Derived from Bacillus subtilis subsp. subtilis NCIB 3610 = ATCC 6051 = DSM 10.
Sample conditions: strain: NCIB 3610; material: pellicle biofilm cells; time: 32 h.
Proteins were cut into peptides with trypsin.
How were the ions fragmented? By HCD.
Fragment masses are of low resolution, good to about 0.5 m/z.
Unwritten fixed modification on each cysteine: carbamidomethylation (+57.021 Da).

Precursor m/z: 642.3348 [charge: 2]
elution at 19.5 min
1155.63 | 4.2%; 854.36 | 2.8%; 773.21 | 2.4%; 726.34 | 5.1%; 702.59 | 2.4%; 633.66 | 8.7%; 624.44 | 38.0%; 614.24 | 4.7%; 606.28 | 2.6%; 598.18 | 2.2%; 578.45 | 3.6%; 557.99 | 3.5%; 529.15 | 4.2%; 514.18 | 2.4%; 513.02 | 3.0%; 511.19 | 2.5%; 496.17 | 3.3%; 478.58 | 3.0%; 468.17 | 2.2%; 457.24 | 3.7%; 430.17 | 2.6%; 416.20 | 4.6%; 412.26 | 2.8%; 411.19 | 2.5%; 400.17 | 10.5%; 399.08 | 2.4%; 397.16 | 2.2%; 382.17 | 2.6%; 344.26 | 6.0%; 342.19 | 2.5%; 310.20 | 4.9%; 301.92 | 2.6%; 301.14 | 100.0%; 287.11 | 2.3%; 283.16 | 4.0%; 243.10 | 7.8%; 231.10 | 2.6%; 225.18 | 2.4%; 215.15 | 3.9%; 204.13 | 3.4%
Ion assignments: y2 +YK (310.20), y3 +T (411.19), y6 +PFA (726.34), y7 +K (854.36), y10 +GED (1155.63), y10(2+) (578.45), b4 (430.17), b4-H2O (412.26), a3 (287.11)
Top hit: KGEDKPFATYK, 0.90
Modifications: none
Monoisotopic mass: 1282.6558 Da
Cleavages seen: 5 of 10
Neutral mass: 1282.655 Da